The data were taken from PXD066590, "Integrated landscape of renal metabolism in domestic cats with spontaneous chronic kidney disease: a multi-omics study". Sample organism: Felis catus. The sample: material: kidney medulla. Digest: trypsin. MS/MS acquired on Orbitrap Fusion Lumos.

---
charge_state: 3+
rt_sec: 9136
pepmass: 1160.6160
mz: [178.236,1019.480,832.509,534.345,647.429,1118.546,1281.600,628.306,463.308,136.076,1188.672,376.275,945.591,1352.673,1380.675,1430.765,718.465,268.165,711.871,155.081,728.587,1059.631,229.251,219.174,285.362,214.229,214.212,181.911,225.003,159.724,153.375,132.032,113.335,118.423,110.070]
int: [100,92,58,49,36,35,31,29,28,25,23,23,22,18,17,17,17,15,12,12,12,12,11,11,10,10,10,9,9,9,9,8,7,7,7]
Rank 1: NLREDYLDVYVFGVGPLVNQENINALASK(+229.16)
How sure: firm
Could also be: -
Modified residues: a TMT 6/10/11-plex tag on K29 | Theoretical neutral mass: 3478.8299 Da | Explained intensity: 67% | Bonds covered: 15 of 28 | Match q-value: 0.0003 | Observed mass: 3478.826 Da
What each peak is: 136.076 = immonium Y, 155.081 = internal GP, 268.165 = internal GPL, 376.275 = y1+, 463.308 = y2+, 534.345 = y3+, 628.306 = b5+, 647.429 = y4+, 718.465 = y5+, 832.509 = y6+, 945.591 = y7+, 1019.480 = b8+, 1059.631 = y8+, 1118.546 = b9+, 1188.672 = y9+, 1281.600 = b10+, 1380.675 = b11+, 1430.765 = y11+